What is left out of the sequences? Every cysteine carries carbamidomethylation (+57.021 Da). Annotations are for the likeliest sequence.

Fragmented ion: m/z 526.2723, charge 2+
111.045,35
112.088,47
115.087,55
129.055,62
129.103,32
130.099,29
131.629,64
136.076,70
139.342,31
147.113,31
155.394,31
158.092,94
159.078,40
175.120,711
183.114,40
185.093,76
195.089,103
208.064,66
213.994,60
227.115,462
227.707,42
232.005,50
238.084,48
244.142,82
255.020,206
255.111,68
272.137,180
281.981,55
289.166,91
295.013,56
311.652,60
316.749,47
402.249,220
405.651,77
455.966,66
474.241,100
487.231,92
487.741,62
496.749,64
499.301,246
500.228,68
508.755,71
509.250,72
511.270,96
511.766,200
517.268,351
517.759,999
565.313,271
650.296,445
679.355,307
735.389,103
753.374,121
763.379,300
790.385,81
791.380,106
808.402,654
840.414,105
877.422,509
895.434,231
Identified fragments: precursor-NH3²⁺ (517.759) | y1 (175.120) | y6 (808.402) | b7 (877.422) | b2-NH3 (227.115) | b5 (650.296) | precursor-H2O²⁺ (517.268) | y5 (679.355) | b6 (763.379) | y4 (565.313) | y3 (402.249) | y2-NH3 (272.137) | y6-NH3 (791.380) | a6 (735.389) | y7-NH3²⁺ (474.241) | y1-NH3 (158.092) | b4 (487.231) | y2 (289.166) | b2 (244.142) | y6-H2O (790.385) | imm. Y (136.076) | imm. R-NH3 (112.088)
Putative peptide: SRENYLNR - near certain
Modified residues: none
Monoisotopic mass: 1050.5207 Da
Precursor error: +8.9 ppm
Intensity explained: 69%
From protein: F-BAR domain only protein 1 (FCHO1, O14526)
Protein's organism: Homo sapiens
Measured neutral mass: 1050.530 Da

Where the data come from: The sample was prepared from Homo sapiens. Peptides were generated by digestion with trypsin. The fragmentation method was HCD.